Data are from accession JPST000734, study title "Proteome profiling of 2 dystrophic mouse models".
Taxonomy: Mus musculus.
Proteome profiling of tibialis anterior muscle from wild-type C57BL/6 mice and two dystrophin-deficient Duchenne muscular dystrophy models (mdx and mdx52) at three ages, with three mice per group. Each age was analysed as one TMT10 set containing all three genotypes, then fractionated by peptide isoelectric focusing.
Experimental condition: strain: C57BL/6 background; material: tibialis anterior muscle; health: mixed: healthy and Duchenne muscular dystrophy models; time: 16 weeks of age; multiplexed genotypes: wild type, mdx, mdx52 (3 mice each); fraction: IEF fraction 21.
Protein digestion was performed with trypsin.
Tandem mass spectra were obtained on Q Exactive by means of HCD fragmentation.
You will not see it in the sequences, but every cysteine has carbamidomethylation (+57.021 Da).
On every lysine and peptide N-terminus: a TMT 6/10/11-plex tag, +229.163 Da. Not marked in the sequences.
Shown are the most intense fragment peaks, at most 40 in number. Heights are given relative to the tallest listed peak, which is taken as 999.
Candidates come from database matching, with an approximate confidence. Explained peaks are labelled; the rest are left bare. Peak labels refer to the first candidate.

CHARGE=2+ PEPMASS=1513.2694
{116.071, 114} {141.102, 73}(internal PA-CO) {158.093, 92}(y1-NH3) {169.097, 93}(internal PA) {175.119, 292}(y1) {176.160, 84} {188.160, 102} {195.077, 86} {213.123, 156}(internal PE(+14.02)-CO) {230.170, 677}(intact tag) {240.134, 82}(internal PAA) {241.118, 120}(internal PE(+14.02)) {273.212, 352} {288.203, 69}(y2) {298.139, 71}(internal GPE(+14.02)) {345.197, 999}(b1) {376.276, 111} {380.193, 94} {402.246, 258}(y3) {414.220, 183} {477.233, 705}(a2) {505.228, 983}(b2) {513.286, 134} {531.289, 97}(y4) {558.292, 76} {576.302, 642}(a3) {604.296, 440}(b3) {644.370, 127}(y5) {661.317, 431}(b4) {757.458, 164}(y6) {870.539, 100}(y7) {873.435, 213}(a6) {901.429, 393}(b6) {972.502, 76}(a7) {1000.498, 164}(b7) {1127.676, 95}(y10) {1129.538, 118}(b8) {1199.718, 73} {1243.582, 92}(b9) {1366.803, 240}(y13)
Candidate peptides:
1) DCVGPE(+14.02)VENACANPAAGTVILLENLR (fairly high, 90%)
Theoretical neutral mass: 3024.5211 Da
Share of listed intensity explained: 85%
Organism: Mus musculus
Precursor neutral mass: 3024.524 Da
Order not fixed by the main ion series: P5-E6, A10-N13, P14-A16, G17-V19